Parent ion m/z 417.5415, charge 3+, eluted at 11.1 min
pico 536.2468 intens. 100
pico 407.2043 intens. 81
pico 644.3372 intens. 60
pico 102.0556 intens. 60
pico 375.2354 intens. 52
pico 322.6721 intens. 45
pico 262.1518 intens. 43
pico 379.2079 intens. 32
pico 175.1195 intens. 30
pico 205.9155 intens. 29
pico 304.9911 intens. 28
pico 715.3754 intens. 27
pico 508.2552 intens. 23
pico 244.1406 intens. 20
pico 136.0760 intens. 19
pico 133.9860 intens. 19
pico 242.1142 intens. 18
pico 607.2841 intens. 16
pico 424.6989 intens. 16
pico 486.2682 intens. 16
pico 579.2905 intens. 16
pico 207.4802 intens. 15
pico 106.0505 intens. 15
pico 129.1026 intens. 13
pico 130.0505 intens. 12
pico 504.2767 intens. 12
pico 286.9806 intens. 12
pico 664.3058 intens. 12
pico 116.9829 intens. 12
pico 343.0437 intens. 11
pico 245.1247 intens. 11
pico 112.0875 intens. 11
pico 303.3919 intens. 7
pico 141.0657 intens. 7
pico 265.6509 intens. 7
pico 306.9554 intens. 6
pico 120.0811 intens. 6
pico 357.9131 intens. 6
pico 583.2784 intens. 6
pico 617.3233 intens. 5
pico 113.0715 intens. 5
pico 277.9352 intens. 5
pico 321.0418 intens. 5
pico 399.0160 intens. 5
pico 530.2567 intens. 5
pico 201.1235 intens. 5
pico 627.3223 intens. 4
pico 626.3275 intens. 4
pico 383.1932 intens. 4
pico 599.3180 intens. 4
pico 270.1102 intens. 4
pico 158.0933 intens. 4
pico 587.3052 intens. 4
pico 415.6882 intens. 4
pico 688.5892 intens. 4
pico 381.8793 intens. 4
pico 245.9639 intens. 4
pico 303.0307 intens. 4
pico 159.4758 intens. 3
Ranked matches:
1. RSYEAGT(-18.01)EISR - 0.80
2. RSYEAGTE(-18.01)ISR - 0.05
Taxon: Homo sapiens; Neutral mass: 1249.603 Da
Matched peaks, taking the likeliest candidate: 536.2468: b4; 407.2043: b3; 644.3372: y6; 102.0556: imm(E); 375.2354: y3; 322.6721: y6++; 262.1518: y2; 379.2079: a3; 175.1195: y1; 715.3754: y7; 508.2552: a4; 244.1406: b2; 136.0760: imm(Y); 607.2841: b5; 486.2682: y4-H2O; 579.2905: a5; 504.2767: y4; 664.3058: b6; 245.1247: y2-NH3; 112.0875: imm(R-NH3); 141.0657: GT(-18.01) internal; 113.0715: GT(-18.01)-CO internal; 201.1235: IS internal; 626.3275: y6-H2O; 383.1932: GT(-18.01)EI internal; 270.1102: GT(-18.01)E internal; 158.0933: y1-NH3

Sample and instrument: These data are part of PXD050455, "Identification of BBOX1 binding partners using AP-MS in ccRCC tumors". Taxonomy: Homo sapiens. Sample details: material: cell-derived xenograft tumor; extract: HA-agarose immunoprecipitate, tryptic digest. Proteolysis was carried out with trypsin. Peptides were fragmented with HCD and the spectra were recorded on Q Exactive HF.